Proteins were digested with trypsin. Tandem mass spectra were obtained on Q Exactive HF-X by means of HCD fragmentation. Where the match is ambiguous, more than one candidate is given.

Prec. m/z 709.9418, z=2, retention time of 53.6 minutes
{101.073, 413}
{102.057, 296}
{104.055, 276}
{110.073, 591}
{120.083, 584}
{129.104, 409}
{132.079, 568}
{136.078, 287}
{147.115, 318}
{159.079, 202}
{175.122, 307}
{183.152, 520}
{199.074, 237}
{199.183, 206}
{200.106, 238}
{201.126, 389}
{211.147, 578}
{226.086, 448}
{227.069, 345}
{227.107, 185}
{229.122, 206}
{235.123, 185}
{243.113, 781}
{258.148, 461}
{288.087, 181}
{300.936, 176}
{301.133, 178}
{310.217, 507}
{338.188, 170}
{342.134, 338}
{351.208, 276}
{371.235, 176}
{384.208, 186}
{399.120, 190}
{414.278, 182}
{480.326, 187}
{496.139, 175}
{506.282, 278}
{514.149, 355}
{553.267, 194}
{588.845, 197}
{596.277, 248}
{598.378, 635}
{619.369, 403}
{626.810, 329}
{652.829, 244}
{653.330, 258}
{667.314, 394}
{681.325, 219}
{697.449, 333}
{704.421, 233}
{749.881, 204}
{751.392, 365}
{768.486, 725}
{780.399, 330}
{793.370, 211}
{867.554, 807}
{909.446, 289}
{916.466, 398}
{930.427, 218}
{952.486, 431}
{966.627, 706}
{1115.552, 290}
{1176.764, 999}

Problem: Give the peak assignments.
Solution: 175.122 (y1 +R), 598.378 (y5), 697.449 (y6 +V), 768.486 (y7 +A), 867.554 (y8 +V), 966.627 (y9 +V), 1176.764 (y11 +PI), 243.113 (b2 +NQ), 226.086 (b2-NH3), 704.421 (b7-H2O), 310.217 (int. PIV), 480.326 (int. PIVVA), 101.073 (imm. Q)

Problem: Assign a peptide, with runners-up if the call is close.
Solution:
1. NQPIVVAVPVNLR (99%)

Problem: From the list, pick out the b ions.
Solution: b2.

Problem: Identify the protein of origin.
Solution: Alcohol acetyltransferase (CNY62_03510, A0A1D2K1Z8, Brochothrix thermosphacta), residues 238 to 250 (other genes whose proteins hold it: 1).